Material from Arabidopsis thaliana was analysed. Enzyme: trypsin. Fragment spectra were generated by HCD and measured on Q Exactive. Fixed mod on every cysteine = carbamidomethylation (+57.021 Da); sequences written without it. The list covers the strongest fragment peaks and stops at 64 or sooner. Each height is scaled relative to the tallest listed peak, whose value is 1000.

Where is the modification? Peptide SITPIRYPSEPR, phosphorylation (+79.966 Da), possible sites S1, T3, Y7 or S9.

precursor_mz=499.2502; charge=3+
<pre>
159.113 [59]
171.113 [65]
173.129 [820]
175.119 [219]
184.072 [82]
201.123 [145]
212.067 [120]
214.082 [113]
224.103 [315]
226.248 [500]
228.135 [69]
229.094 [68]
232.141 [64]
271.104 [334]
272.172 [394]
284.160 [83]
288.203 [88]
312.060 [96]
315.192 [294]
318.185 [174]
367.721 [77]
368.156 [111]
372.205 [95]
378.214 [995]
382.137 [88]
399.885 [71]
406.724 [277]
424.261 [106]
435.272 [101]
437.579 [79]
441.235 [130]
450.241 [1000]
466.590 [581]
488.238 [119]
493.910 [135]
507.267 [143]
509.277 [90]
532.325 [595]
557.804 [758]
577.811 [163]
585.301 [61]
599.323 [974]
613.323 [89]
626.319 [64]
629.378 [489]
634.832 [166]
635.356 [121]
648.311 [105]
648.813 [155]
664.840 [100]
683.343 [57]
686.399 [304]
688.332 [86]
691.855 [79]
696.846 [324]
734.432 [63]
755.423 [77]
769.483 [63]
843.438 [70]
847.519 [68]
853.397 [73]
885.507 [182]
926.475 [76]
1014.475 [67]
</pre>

Evidence: b2 at 201.123 and y10^2 at 648.311. Fits T3. Does not fit S1. Putting the modification on T3 matches b3 at 382.137, y8^2 at 509.277 and y9^2 at 557.804; putting it on Y7 does not. Agreement with b3 at 382.137, y8^2 at 509.277 and y9^2 at 557.804 is found for T3 but not for S9. The modification is placed on T3, which gives SIT[Phospho]PIRYPSEPR.

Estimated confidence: 99%
Annotation:
m/z 173.129: a2
m/z 175.119: y1
m/z 201.123: b2
m/z 272.172: y2
m/z 284.160: b3-H3PO4
m/z 372.205: y9^3
m/z 382.137: b3
m/z 466.590: precursor-H3PO4^3
m/z 509.277: y8^2
m/z 557.804: y9^2
m/z 585.301: y5
m/z 599.323: y10-H3PO4^2
m/z 648.311: y10^2
m/z 648.813: y10^2+i